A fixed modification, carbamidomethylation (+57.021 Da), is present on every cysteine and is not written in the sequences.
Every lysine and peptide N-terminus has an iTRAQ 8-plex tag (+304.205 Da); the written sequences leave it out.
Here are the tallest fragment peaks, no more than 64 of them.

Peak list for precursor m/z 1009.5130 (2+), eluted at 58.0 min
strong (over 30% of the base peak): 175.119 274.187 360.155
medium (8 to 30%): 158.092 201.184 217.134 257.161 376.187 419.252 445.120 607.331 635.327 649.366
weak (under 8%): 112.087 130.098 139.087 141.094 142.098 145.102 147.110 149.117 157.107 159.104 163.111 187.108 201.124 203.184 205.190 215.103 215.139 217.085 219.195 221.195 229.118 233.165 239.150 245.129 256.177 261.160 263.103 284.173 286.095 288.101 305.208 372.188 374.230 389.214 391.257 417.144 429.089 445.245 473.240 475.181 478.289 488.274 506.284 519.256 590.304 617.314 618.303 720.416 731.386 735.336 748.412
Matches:
* NSELFDPFDLFDVR, confident
Modifications: only the fixed ones
Calculated monoisotopic mass: 2017.0100 Da
Error: +0.7 ppm
Intensity explained: 79%
Bond coverage: 8 of 13
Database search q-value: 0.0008
Precursor neutral mass: 2017.011 Da
Peak annotations:
274.19,y2
175.12,y1
360.16,internal FDP
419.25,b1
635.33,b3
649.37,y5
257.16,y2-NH3
158.09,y1-NH3
376.19,internal LFD
217.13,internal PF-CO
607.33,a3
506.28,b2
748.41,b4
263.10,internal FD
473.24,internal LFDP
478.29,a2
617.31,b3-H2O
488.27,b2-H2O
245.13,internal PF
187.11,internal DV-CO
391.26,a1
201.12,internal DL-CO
475.18,internal DPFD
233.17,internal LF-CO
618.30,b3-NH3
735.34,internal PFDLFD
372.19,y3-NH3
720.42,a4
229.12,internal DL
389.21,y3
112.09,imm R-NH3
261.16,internal LF
731.39,b4-NH3
157.11,y1-H2O
215.10,internal DV
256.18,y2-H2O
519.26,y4-NH3
217.09,internal SE
305.21,cleaved tag

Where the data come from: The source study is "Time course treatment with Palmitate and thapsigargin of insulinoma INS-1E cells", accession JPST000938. The sample comes from Rattus rattus. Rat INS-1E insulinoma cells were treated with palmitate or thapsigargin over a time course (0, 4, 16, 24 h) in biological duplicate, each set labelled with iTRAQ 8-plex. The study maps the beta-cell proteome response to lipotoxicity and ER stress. Recorded for this sample: material: INS-1E insulinoma cells; strain: INS-1E. Protease: trypsin. Instrument: LTQ Orbitrap Velos, HCD.